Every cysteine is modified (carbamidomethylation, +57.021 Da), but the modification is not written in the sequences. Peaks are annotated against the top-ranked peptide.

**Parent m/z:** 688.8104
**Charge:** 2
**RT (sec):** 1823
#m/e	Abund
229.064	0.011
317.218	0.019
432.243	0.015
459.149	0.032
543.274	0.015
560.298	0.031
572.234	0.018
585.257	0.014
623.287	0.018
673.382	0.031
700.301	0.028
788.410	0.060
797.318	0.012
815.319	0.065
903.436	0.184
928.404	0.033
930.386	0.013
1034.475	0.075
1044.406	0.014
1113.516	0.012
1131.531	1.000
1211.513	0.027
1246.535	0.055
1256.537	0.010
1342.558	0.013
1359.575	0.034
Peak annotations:
b2-NH3 229.064
y3 317.218
y4 432.243
internal-PMDD 459.149
y5-NH3 543.274
y5 560.298
internal-PMDDI 572.234
y11^2 623.287
y6 673.382
y7 788.410
y8 903.436
y9 1034.475
y10-H2O 1113.516
y10 1131.531
Candidate sequences:
* MNPMDDIQDIGK, probability 0.99
Monoisotopic mass: 1375.6112 Da
Precursor mass error: -3.6 ppm
Share of listed intensity explained: 83%
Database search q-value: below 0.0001
Protein match: GH16 domain-containing protein (PDIGIT_LOCUS7743, A0A9W4UG19)
Order not fixed by the main ion series: I10-K12

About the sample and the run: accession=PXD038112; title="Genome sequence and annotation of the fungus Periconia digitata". The sample comes from Periconia digitata. Sample conditions: strain: Y3 (CNCM I-4278); material: mycelium. For digestion, trypsin was used. Instrument = timsTOF Pro.